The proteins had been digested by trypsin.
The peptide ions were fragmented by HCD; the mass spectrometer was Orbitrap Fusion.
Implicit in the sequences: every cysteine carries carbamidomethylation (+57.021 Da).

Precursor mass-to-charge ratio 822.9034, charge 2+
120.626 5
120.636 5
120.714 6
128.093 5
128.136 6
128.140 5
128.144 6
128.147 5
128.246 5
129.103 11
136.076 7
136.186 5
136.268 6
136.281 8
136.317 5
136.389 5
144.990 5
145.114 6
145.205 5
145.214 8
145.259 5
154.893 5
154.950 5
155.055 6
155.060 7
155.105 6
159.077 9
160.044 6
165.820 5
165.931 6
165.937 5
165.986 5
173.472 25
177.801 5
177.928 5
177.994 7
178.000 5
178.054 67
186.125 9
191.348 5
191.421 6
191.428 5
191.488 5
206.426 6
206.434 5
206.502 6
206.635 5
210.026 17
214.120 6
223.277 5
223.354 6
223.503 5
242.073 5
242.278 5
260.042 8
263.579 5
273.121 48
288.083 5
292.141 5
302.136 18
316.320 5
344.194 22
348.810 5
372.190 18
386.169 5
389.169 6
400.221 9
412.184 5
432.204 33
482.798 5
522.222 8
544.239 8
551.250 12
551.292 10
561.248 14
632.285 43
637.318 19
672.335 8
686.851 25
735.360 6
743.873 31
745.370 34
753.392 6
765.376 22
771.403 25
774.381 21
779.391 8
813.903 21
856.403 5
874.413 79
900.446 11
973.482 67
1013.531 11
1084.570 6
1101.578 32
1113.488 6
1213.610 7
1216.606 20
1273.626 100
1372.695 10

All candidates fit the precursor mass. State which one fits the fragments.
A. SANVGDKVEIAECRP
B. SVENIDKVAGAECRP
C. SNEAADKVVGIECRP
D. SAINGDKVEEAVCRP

Pick A, SANVGDKVEIAECRP. Matched b and y ions: 26 for A, 8 for B, 6 for C and 6 for D.

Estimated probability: 0.99
Fragment assignments:
- y3, 432.204
- y4, 561.248
- y5, 632.285
- y6, 745.370
- y7, 874.413
- y8, 973.482
- y9, 1101.578
- y9²⁺, 551.292
- y10, 1216.606
- y11, 1273.626
- y11²⁺, 637.318
- y12, 1372.695
- y12²⁺, 686.851
- y13²⁺, 743.873
- y14²⁺, 779.391
- b2, 159.077
- b3, 273.121
- b4, 372.190
- b6, 544.239
- b7, 672.335
- b8, 771.403
- b9, 900.446
- b10, 1013.531
- b11, 1084.570
- b12, 1213.610
- b14²⁺, 765.376
- y7-H2O, 856.403
- y13-NH3²⁺, 735.360
- b5-NH3, 412.184
- b8-H2O, 753.392
- a4, 344.194
- prec-H2O²⁺, 813.903
- internal NV-CO, 186.125
- internal NV, 214.120
- internal NVGD, 386.169
- internal VGDK, 400.221